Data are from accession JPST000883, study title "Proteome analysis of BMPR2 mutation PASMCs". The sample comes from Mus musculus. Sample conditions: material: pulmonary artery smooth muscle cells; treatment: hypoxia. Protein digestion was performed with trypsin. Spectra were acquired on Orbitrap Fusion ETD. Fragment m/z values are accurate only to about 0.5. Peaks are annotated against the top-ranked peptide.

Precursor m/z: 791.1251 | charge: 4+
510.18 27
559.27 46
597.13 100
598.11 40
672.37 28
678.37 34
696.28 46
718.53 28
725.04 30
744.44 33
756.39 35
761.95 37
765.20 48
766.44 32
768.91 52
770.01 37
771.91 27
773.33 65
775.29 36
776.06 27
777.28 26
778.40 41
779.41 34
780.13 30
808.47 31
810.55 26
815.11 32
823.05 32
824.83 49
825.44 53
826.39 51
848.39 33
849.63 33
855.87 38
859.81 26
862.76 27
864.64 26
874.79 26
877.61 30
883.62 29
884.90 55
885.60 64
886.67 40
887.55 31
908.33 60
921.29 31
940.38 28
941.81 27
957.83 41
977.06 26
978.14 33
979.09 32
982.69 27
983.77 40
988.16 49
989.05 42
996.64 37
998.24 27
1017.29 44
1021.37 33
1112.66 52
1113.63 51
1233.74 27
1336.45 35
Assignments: y4 510.18 | y5 +S 597.13 | y6 +V 696.28 | y11++ 672.37 | y18++ 996.64 | b19++ 983.77 | b21++ +EE 1112.66 | b23++ +LE 1233.74 | y7 or b8 825.44 | y5 13C 598.11
First choice: LGPVDMLVNC[+57.0215]AGTSMSGKFEELEVSSFEK
Certainty: 90%
Modifications: carbamidomethylation on C10 | Formula: C136H217N33O47S3 | Calculated mass: 3160.4767 Da | Mass error: -1.7 ppm | Share of listed intensity explained: 19% | Protein: 3-ketodihydrosphingosine reductase (Kdsr, Q6GV12) | Protein positions: 112-140 | Protein's organism: Mus musculus | Measured neutral mass: 3160.471 Da